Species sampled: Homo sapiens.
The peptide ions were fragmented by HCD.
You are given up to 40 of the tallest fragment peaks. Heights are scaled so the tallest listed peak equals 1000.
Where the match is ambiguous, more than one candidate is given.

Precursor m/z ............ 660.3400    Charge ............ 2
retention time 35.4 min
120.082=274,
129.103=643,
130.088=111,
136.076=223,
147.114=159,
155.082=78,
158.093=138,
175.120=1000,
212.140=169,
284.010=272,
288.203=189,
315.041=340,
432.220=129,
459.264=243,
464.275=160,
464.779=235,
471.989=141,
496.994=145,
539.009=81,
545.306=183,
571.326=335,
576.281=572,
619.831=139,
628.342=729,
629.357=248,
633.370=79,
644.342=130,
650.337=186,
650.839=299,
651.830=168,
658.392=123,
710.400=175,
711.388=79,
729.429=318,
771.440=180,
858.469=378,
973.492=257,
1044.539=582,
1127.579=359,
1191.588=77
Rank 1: KM(+15.99)ADEAILQER
Conf.: 99%
Mods: oxidation on M2 | Calculated mass: 1318.6551 Da | Share of listed intensity explained: 45% | Backbone bonds with an ion: 9 of 10 | Source protein: Nuclear receptor coactivator 5 (NCOA5, Q9HCD5) | Neutral mass: 1318.665 Da
Assignments: 158.093 y1-NH3, 175.120 y1, 212.140 b2-CH4SO, 432.220 y3, 545.306 y4, 628.342 p-CH4SO²⁺, 651.830 p-NH3²⁺, 658.392 y5, 729.429 y6, 858.469 y7, 973.492 y8, 1044.539 y9, 1127.579 y10-CH4SO, 1191.588 y10